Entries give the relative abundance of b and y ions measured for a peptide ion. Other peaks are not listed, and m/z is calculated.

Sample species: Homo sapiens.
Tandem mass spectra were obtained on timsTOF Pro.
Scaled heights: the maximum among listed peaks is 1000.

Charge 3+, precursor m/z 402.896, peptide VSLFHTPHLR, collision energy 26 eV
522.315=1000 "y4"
623.362=960 "y5"
454.248=871 "y7^2"
760.421=733 "y6"
425.262=485 "y3"
907.490=396 "y7"

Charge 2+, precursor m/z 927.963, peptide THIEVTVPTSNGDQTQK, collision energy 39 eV
239.114=1000 "b2"
352.198=531 "b3"
681.357=428 "b6"
580.309=413 "b5"
275.171=291 "y2"
481.241=153 "b4"
780.425=128 "b7"
676.326=122 "y6"

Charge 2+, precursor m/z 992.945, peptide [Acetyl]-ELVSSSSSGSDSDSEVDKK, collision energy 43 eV
1078.453=1000 "b11"
471.245=896 "b4"
384.213=783 "b3"
732.341=783 "b7"
618.346=642 "y5"
705.378=576 "y6"
489.303=557 "y4"
1427.613=462 "y14"
285.145=453 "b2"
1340.581=349 "y13"
1253.549=340 "y12"
1166.517=113 "y11"
907.437=94 "y8"
963.427=94 "b10"

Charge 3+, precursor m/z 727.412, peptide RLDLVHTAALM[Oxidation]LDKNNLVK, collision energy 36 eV
597.372=1000 "b5"
418.243=765 "b7^2"
453.761=615 "b8^2"
489.280=578 "b9^2"
545.822=517 "b10^2"
673.379=484 "y12^2"
602.342=408 "y10^2"
854.464=375 "b15^2"
367.719=371 "b6^2"
619.340=357 "b11^2"
246.181=347 "y2"
359.265=338 "y3"
498.303=338 "b4"
1017.562=333 "b18^2"
830.473=301 "y7"
299.190=291 "b5^2"
968.028=277 "b17^2"
385.219=268 "b3"
733.395=268 "b13^2"
1090.593=263 "y9"
835.478=253 "b7"
637.860=235 "y11^2"
675.882=235 "b12^2"
587.351=230 "y5"
715.446=230 "y6"
841.967=230 "y15^2"
734.431=216 "b6"
473.308=202 "y4"
906.516=193 "b8"
545.800=183 "y9^2"
723.903=155 "y13^2"
943.557=150 "y8"
792.432=113 "y14^2"
977.553=99 "b9"
294.179=52 "y5^2"

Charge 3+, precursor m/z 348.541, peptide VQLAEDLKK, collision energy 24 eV
228.134=1000 "b2"
388.292=845 "y3"
632.361=786 "y5"
703.398=750 "y6"
275.208=512 "y2"
503.319=262 "y4"
816.483=131 "y7"

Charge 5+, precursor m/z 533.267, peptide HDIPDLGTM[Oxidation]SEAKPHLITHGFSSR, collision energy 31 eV
578.257=1000 "b5"
553.273=930 "y5"
366.177=864 "b3"
253.093=777 "b2"
690.332=483 "y6"
232.119=471 "b4^2"
725.899=335 "y13^2"
748.362=314 "b7"
509.277=293 "y9^2"
496.251=277 "y4"
791.379=256 "y7"
626.333=248 "y11^2"
345.670=240 "y6^2"
1017.548=236 "y9"
904.464=211 "y8"
790.421=207 "y14^2"
691.341=203 "b6"
396.193=174 "y7^2"
349.183=116 "y3"
1154.607=112 "y10"
577.807=107 "y10^2"
1251.659=45 "y11"

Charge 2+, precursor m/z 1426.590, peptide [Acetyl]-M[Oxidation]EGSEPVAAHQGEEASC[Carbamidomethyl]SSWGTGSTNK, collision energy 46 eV
592.192=1000 "b5"
463.149=779 "b4"
1195.505=662 "b11"
607.305=416 "y6"
1024.469=299 "y10"
362.203=286 "y3"
506.257=286 "y5"
664.326=130 "y7"

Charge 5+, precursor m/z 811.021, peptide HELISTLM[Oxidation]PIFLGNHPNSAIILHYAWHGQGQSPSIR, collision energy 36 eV
681.357=1000 "b6"
794.441=955 "b7"
380.193=830 "b3"
375.235=807 "y3"
743.863=773 "y13^2"
1038.529=750 "b9"
493.277=693 "b4"
1061.053=648 "y19^2"
1320.663=625 "y24^2"
1252.618=602 "y11"
471.242=580 "b8^2"
812.392=523 "y14^2"
941.476=523 "b8"
580.309=489 "b5"
744.400=477 "y7"
519.768=443 "b9^2"
576.310=443 "b10^2"
929.480=420 "y9"
872.458=364 "y8"
982.018=318 "y17^2"
559.320=250 "y5"
1101.572=250 "b20^2"
1118.074=250 "y20^2"
860.448=114 "b15^2"

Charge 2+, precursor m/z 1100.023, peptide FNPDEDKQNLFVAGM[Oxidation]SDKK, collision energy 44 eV
275.208=1000 "y2"
752.361=922 "y7"
851.429=797 "y8"
718.268=469 "b6"
846.363=391 "b7"
681.324=328 "y6"
603.241=188 "b5"

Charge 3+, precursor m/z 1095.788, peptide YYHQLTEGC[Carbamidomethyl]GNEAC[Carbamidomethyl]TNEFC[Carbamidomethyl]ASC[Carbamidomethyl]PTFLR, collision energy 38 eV
662.275=1000 "b11^2"
1167.946=609 "b19^2"
762.315=600 "b13^2"
951.472=590 "y8"
1087.931=571 "b18^2"
880.435=533 "y7"
464.193=495 "b3"
629.789=467 "y10^2"
633.372=438 "y5"
751.332=428 "y12^2"
1556.122=428 "b26^2"
1067.443=400 "y18^2"
435.271=305 "y3"
793.403=295 "y6"
1111.502=248 "y9"
949.875=209 "b16^2"
1152.478=209 "b9"
1258.571=190 "y10"
1246.981=105 "b21^2"

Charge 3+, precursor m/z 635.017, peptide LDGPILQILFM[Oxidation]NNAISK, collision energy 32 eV
646.352=1000 "y6"
470.731=555 "y8^2"
347.229=538 "y3"
496.277=479 "b5"
532.309=420 "y5"
737.419=420 "b7"
940.456=420 "y8"
963.587=269 "b9"
527.273=252 "y9^2"
793.387=252 "y7"
1166.624=219 "y10"
850.503=202 "b8"
609.361=126 "b6"
1053.540=84 "y9"

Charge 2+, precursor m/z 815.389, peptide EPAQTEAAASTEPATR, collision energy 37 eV
974.490=1000 "y10"
527.246=687 "b5"
798.363=661 "b8"
956.432=626 "b10"
1332.639=548 "y13"
674.347=530 "y6"
727.326=530 "b7"
1204.580=487 "y12"
426.198=478 "b4"
832.416=478 "y8"
903.453=469 "y9"
869.400=443 "b9"
1103.533=443 "y11"
656.289=435 "b6"
444.257=356 "y4"
761.379=330 "y7"
1186.522=226 "b12"
573.299=130 "y5"

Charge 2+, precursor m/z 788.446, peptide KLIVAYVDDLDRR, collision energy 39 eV
674.358=1000 "y5"
331.220=626 "y2"
559.331=515 "y4"
789.385=485 "y6"
688.439=429 "b6"
355.270=409 "b3"
787.508=354 "b7"
525.376=348 "b5"
902.535=328 "b8"
1051.517=328 "y8"
1221.622=318 "y10"
454.339=308 "b4"
242.186=293 "b2"
1401.774=242 "b12"
1334.706=217 "y11"
446.247=197 "y3"
1122.554=162 "y9"
1017.562=131 "b9"
888.453=126 "y7"
1130.646=71 "b10"
1245.672=56 "b11"